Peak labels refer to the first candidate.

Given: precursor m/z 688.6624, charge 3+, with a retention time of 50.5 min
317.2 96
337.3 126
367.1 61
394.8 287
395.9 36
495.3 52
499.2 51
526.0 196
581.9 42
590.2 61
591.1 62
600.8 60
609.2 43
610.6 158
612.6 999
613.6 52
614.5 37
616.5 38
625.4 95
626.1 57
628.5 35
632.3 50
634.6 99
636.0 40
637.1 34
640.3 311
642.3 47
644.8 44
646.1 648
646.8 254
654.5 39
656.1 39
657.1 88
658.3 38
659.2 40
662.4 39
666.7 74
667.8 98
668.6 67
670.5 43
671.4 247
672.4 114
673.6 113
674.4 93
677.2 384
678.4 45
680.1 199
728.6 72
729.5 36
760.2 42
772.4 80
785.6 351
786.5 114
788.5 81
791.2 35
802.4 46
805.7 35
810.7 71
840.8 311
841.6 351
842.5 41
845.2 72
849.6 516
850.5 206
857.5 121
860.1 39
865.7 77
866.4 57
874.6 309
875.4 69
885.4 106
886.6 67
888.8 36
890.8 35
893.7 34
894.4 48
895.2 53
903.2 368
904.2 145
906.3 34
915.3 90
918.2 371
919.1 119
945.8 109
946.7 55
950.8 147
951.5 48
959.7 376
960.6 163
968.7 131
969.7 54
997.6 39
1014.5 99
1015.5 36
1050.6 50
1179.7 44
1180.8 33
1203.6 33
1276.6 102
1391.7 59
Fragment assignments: 317.2 y3 +GIK, 337.3 y6(2+) +RAE, 788.5 y7 +D, 394.8 y7(2+), 1050.6 y9 +FD, 526.0 y9(2+), 646.8 y11(2+) +IE, 728.6 y12(2+) +Y, 785.6 y13(2+) +N, 849.6 y14(2+) +Q, 918.2 y15(2+) +H, 612.6 y15(3+), 968.7 y16(2+) +T, 646.1 y16(3+), 367.1 b4, 495.3 b5 +Q, 609.2 b6 +N, 772.4 b7 +Y, 885.4 b8 +I, 1014.5 b9 +E, 1276.6 b11 +FD, 1391.7 b12 +D, 874.6 b15(2+) +RAE, 959.7 b17(2+) +GI, 640.3 b17(3+), 857.5 a8, 903.2 b16(2+) or y8, 1015.5 b9 13C
Candidate sequences:
1) GATHQNYIEFDDRAEGIK, 99%
Modifications: none
Calculated mass: 2062.9708 Da
Mass error: -2.6 ppm
Share of listed intensity explained: 52%
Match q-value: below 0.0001
Source protein: UDP-N-acetylmuramoyl-L-alanyl-D-glutamate--L-lysine ligase (murE, P65479)
Residues: 423-440

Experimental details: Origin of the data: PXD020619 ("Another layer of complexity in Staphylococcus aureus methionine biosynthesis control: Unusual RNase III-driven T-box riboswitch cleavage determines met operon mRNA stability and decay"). Origin (species): Staphylococcus aureus subsp. aureus str. Newman. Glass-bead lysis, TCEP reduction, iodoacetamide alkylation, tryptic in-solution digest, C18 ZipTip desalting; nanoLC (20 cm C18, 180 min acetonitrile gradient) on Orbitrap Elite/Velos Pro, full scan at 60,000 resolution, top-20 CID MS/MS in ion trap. Sample conditions: strain: Newman; material: cells; medium: chemically defined medium without methionine; treatment: methionine addition after methionine deprivation; dose: 10 mM methionine; time: 60 min after methionine addition; method: Orbitrap Elite, label-free. The digest was prepared with trypsin. Fragmentation was carried out by CID. Fragments were measured at unit resolution, so match them within 0.5 m/z.